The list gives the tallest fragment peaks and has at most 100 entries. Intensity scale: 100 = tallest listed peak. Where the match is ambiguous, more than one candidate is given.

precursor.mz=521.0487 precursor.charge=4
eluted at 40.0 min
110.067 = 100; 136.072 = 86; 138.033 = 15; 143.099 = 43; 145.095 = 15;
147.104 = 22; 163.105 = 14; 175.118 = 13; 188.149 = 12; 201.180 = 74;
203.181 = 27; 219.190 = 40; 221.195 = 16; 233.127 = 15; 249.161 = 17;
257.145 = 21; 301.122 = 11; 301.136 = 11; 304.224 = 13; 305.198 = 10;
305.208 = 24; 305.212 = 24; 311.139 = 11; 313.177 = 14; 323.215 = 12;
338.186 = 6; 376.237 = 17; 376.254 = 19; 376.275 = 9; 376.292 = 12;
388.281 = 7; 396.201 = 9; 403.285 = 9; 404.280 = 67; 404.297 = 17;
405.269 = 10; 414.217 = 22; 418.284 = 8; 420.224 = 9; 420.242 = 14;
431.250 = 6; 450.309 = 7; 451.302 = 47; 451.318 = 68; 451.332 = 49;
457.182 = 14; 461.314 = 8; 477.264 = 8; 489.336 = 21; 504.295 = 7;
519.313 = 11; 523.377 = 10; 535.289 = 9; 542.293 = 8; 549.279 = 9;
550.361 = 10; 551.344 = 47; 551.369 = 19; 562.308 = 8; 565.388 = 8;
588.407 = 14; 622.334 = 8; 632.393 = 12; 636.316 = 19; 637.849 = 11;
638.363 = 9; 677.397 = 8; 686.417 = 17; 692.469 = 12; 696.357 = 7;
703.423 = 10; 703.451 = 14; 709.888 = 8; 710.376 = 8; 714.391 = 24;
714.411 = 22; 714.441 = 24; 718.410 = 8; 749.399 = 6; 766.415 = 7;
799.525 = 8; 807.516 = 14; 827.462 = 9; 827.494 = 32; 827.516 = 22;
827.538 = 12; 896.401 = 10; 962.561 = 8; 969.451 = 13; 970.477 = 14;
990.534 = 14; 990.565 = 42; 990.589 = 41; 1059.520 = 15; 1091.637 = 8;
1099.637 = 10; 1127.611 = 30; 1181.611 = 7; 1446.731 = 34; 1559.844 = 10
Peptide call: (itraq8)-VFYLYHFN(deam)GIAK(itraq8), 55%; or (itraq8)-VFYLYHFNGIAK(itraq8) isolated at M+1, 45%
Source protein: ubiquitinyl hydrolase 1 (Ahy_A05g021852, A0A444YX62); Position in protein: 527-538; Measured neutral mass: 2080.166 Da
Peaks accounted for, taking the likeliest candidate:
m/z 451.318: y1
m/z 404.280: b1
m/z 551.344: b2
m/z 990.565: b5
m/z 1446.731: b9
m/z 827.494: b4
m/z 1127.611: b6
m/z 305.212: intact tag
m/z 714.411: b3
m/z 686.417: a3
m/z 457.182: internal HFN(deam)G
m/z 376.292: a1
m/z 692.469: y4
m/z 637.849: b7²⁺
m/z 1559.844: b10
m/z 962.561: a5

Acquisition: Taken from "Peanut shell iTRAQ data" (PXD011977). Taxon: Arachis hypogaea. The sample: run type: fraction series; material: shell; extract: high-pH reversed-phase peptide fraction; itraq channels: mixed treatment conditions. Peptides were generated by digestion with trypsin. Instrument used: TripleTOF 5600.